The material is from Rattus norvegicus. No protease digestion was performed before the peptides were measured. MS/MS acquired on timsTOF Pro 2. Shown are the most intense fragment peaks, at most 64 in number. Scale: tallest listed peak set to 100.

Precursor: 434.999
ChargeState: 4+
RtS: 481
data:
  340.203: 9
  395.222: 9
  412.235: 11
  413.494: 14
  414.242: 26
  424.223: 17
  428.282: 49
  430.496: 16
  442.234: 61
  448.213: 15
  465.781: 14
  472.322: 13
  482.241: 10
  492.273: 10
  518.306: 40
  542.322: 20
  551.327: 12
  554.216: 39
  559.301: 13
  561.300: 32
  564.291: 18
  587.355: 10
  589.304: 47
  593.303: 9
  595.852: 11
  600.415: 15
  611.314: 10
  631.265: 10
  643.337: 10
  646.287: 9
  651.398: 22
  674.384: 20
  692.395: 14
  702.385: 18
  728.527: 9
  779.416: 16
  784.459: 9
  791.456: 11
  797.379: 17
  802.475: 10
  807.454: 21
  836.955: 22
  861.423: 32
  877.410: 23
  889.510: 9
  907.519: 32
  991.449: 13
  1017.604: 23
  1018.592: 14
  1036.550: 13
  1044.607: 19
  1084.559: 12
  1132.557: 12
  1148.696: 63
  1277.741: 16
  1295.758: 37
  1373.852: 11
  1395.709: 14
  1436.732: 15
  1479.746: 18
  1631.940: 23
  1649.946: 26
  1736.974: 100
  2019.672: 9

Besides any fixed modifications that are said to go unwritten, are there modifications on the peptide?
No, none.

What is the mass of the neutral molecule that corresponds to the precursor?
1735.967 Da, which is the difference m/z − 1.00728 multiplied by 4.

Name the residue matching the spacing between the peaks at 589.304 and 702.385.
The observed gap, 113.081, agrees with the residue mass of leucine or isoleucine (L/I), 113.084.

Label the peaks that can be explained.
564.291 = y5, 692.395 = y6 +K, 779.416 = y7 +S, 907.519 = y8 +K, 518.306 = y9++ +K, 1148.696 = y10 +L, 1295.758 = y11 +F, 442.234 = b4, 589.304 = b5 +F, 702.385 = b6 +L, 587.355 = b10++, 651.398 = b11++ +K, 1631.940 = b14 +KSD, 674.384 = y6-H2O, 889.510 = y8-H2O, 1017.604 = y9-H2O, 1018.592 = y9-NH3, 1277.741 = y11-H2O, 424.223 = b4-H2O, 414.242 = a4, 561.300 = a5, 430.496 = prec-H2O++++, 1736.974 = prec, 472.322 = int(KKSK)

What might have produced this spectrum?
1) RTPSFLKKSKKKSDS (secure, 99%)